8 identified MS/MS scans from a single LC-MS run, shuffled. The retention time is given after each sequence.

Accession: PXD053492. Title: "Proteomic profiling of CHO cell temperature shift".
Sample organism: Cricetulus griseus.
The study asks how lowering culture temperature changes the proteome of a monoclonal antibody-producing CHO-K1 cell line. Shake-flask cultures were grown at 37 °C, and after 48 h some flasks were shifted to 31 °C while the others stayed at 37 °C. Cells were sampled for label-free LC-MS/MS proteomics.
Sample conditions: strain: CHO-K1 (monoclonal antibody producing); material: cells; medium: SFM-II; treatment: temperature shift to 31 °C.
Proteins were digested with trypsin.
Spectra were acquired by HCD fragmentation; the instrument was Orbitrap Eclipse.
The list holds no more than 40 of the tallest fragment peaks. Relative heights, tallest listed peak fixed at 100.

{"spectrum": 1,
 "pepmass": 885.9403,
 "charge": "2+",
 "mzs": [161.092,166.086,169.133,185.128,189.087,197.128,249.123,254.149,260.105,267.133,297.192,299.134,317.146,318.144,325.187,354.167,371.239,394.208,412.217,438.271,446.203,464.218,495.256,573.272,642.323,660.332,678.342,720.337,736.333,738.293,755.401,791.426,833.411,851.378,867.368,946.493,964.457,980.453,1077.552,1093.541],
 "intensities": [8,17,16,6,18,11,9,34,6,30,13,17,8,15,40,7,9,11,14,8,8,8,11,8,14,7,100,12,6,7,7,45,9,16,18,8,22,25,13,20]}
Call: LAMQEFM(ox)ILPVGASTF
Confidence in the match: 90%
Other possibilities: LAM(ox)QEFMILPVGASTF [5%]
Assigned peaks (best match): 166.086 is y1, 267.133 is y2, 354.167 is y3, 678.342 is y7, 791.426 is y8, 185.128 is b2, 573.272 is b5, 720.337 is b6, 867.368 is b7, 980.453 is b8, 1093.541 is b9, 249.123 is y2-H2O, 464.218 is y5-H2O, 660.332 is y7-H2O, 161.092 is int(ST-CO), 169.133 is int(PV-CO), 189.087 is int(ST), 197.128 is int(PV), 254.149 is int(PVG), 260.105 is int(MQ), 317.146 is int(GAST), 325.187 is int(PVGA), 412.217 is int(PVGAS)
Retention time: 141.3 min

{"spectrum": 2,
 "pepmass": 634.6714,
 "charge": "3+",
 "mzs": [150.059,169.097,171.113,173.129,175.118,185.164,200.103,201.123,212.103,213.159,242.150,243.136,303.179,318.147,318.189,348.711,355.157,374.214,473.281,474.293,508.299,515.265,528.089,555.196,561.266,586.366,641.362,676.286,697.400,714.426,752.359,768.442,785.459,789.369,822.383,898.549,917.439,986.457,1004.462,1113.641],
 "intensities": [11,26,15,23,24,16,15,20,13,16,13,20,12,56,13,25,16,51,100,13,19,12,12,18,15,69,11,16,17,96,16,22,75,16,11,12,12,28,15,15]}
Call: FSSPQELGASLAQLVAQR
Confidence in the match: 99%
Other possibilities: none
Assigned peaks: 175.118 is y1, 303.179 is y2, 374.214 is y3, 473.281 is y4, 586.366 is y5, 714.426 is y6, 785.459 is y7, 898.549 is y8, 1113.641 is y11, 676.286 is b6, 789.369 is b7, 917.439 is b9, 1004.462 is b10, 697.400 is y6-NH3, 768.442 is y7-NH3, 986.457 is b10-H2O, 171.113 is int(LG), 173.129 is int(SL-CO), 185.164 is int(LV-CO), 200.103 is int(AQ), 201.123 is int(SL), 213.159 is int(LV), 242.150 is int(QL)
Retention time: 120.7 min

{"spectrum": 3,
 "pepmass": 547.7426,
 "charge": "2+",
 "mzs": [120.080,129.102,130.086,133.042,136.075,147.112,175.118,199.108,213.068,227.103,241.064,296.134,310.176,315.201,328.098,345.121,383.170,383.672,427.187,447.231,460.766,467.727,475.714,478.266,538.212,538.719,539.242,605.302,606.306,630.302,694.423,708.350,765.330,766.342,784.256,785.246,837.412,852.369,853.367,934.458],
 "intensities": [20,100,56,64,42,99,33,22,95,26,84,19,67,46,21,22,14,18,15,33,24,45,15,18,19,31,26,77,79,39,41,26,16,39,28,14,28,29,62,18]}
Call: C(cam)PETEYPAK
Confidence in the match: 99%
Other possibilities: none
Assigned peaks: 147.112 is y1, 315.201 is y3, 478.266 is y4, 708.350 is y6, 837.412 is y7, 934.458 is y8, 467.727 is y8++, 129.102 is y1-H2O, 130.086 is y1-NH3, 133.042 is a1, 539.242 is prec-NH3++, 136.075 is imm(Y)
Retention time: 28.4 min

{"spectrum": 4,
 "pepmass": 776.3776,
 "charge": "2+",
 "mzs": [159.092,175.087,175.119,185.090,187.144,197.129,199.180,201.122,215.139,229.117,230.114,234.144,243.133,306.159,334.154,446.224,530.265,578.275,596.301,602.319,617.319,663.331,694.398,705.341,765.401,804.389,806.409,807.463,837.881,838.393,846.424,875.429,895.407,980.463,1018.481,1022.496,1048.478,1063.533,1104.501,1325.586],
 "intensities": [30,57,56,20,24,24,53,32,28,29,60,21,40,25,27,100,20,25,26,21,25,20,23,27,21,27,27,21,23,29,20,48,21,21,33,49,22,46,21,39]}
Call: ILDGMFAVCGVPDSK
Confidence in the match: 99%
Other possibilities: none
Assigned peaks: 234.144 is y2, 446.224 is y4, 602.319 is y6, 804.389 is y8, 875.429 is y9, 1022.496 is y10, 1325.586 is y13, 530.265 is b5, 199.180 is a2
Retention time: 110.1 min

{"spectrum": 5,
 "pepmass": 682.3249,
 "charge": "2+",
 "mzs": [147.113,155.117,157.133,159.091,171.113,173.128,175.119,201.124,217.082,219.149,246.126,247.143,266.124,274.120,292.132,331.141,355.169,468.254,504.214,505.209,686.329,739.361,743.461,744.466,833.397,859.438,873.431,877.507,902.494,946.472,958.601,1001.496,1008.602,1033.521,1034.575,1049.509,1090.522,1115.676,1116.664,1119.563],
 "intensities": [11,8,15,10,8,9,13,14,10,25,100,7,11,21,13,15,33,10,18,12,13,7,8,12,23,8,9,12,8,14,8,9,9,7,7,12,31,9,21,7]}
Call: C(cam)LGSLFSMLHQA
Confidence in the match: 99%
Other possibilities: none
Assigned peaks: 355.169 is y3, 468.254 is y4, 686.329 is y6, 833.397 is y7, 946.472 is y8, 1033.521 is y9, 1090.522 is y10, 274.120 is b2, 331.141 is b3, 246.126 is a2, 171.113 is int(LG), 173.128 is int(SL-CO), 201.124 is int(SL), 266.124 is int(HQ)
Retention time: 109.2 min

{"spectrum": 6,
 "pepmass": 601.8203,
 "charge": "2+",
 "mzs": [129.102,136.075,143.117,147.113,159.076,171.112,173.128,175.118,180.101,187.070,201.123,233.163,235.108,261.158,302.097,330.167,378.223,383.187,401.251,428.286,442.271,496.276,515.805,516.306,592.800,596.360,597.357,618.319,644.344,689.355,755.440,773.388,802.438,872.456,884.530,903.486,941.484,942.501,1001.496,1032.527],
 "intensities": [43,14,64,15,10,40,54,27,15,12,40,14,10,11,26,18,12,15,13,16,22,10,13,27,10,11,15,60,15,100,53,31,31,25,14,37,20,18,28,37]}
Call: AVETLAGSLGER
Confidence in the match: 99%
Other possibilities: none
Assigned peaks: 175.118 is y1, 618.319 is y6, 689.355 is y7, 802.438 is y8, 903.486 is y9, 1032.527 is y10, 171.112 is b2, 383.187 is b4-H2O, 496.276 is b5-H2O, 143.117 is a2, 159.076 is int(GE-CO), 173.128 is int(SL-CO), 187.070 is int(GE), 201.123 is int(SL), 330.167 is int(VET)
Retention time: 61.4 min

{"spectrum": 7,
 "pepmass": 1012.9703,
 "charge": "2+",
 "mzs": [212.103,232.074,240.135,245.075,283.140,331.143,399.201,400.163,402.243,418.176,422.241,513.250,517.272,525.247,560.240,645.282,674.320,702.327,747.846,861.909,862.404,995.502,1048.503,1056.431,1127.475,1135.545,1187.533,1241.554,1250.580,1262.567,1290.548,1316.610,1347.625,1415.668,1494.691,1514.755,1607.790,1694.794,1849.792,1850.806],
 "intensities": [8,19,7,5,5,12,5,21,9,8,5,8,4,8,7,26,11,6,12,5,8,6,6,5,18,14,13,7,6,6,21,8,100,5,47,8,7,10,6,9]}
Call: AC(cam)VSIFPDSGNFNVDNIR
Confidence in the match: 99%
Other possibilities: none
Assigned peaks: 402.243 is y3, 517.272 is y4, 1048.503 is y9, 1135.545 is y10, 1250.580 is y11, 1347.625 is y12, 674.320 is y12++, 1494.691 is y13, 747.846 is y13++, 1607.790 is y14, 1694.794 is y15, 232.074 is b2, 331.143 is b3, 418.176 is b4, 1850.806 is b17, 400.163 is b4-H2O, 513.250 is b5-H2O
Retention time: 104.5 min

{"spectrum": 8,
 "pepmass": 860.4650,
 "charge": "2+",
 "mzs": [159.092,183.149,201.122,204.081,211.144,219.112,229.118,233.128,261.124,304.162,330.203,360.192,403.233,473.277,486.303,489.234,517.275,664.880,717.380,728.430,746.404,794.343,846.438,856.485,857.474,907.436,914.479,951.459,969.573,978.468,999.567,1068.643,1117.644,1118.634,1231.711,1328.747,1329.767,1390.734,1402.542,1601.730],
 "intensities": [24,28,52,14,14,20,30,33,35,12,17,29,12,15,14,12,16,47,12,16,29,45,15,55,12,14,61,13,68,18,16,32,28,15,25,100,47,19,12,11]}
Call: DIYPYVIQELRPTL
Confidence in the match: 99%
Other possibilities: none
Assigned peaks: 330.203 is y3, 486.303 is y4, 728.430 is y6, 856.485 is y7, 969.573 is y8, 1068.643 is y9, 1231.711 is y10, 1328.747 is y11, 664.880 is y11++, 746.404 is y12++, 229.118 is b2, 489.234 is b4, 1390.734 is b11, 846.438 is b7-H2O, 201.122 is a2, 233.128 is int(YP-CO), 261.124 is int(YP), 360.192 is int(PYV), 473.277 is int(PYVI)
Retention time: 126.8 min